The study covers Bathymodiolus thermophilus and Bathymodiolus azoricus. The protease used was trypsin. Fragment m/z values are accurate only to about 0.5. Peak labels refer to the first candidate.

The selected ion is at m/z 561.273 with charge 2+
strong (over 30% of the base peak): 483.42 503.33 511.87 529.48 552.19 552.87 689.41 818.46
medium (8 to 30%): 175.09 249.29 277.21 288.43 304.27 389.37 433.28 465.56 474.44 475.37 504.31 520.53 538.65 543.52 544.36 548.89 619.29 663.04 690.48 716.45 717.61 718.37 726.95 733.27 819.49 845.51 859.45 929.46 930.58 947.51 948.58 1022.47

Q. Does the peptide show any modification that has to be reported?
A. Yes, it bears oxidation on M3.

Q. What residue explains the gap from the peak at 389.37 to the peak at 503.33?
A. A residue mass of 114.04, that of asparagine (N), matches the observed gap of 113.96.

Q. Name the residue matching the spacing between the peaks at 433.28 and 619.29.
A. Observed 186.01, residue mass 186.08, matched to tryptophan (W).

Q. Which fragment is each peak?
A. y1 +R at 175.09, y3 +TI at 389.37, y4 +N at 503.33, y5 +W at 689.41, y6 +E at 818.46, y7^2 +M[+15.9949] at 483.42, y8 +G at 1022.47, y8^2 at 511.87, b3 +VGM[+15.9949] at 304.27, b4 +E at 433.28, b5 +W at 619.29, b6 +N at 733.27, b8 +TI at 947.51, b8-H2O at 929.46, parent-H2O^2 at 552.19, y4 isotope at 504.31, y5 isotope at 690.48, y6 isotope at 819.49, b8-H2O isotope at 930.58

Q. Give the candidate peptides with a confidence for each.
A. VGM[+15.9949]EWNTIR - very strong, 99%

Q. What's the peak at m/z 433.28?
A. m/z 433.28 represents b4, namely the first 4 residues (VGME), charge 1+.